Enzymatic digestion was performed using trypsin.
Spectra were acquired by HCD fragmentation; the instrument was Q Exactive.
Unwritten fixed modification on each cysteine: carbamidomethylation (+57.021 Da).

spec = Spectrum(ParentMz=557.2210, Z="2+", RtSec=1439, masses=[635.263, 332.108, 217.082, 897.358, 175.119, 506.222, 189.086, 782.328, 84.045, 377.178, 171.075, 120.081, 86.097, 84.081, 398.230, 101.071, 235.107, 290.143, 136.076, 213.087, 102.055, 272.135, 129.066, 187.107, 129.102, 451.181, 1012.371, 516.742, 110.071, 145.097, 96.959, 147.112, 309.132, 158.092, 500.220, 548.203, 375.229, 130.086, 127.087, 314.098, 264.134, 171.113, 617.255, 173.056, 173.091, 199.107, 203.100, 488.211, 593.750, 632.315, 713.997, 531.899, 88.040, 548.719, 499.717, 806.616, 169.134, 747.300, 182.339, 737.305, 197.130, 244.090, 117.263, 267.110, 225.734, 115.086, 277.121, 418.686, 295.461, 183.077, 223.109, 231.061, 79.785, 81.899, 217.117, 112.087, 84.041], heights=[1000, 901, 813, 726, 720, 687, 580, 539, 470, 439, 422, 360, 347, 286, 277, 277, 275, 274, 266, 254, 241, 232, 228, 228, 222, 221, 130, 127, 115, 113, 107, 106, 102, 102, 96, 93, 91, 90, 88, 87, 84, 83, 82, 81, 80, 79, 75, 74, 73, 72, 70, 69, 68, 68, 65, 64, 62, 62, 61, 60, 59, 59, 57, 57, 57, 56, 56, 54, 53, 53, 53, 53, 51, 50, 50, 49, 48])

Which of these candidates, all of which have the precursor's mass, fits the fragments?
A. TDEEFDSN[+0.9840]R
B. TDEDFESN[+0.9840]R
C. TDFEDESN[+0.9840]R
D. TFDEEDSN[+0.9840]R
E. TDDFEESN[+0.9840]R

E

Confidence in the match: 0.98
Assigned peaks: 635.263 = y5; 332.108 = b3; 217.082 = b2; 897.358 = y7; 175.119 = y1; 506.222 = y4; 189.086 = a2; 782.328 = y6; 84.045 = Imm-E-18; 377.178 = y3; 120.081 = Imm-F; 290.143 = y2; 102.055 = Imm-E; 272.135 = y2-18; 309.132 = y5-18^2+; 158.092 = y1-17; 314.098 = b3-18; 617.255 = y5-18; 488.211 = y4-18; 88.040 = Imm-D; 231.061 = int. DD; 112.087 = Imm-R-17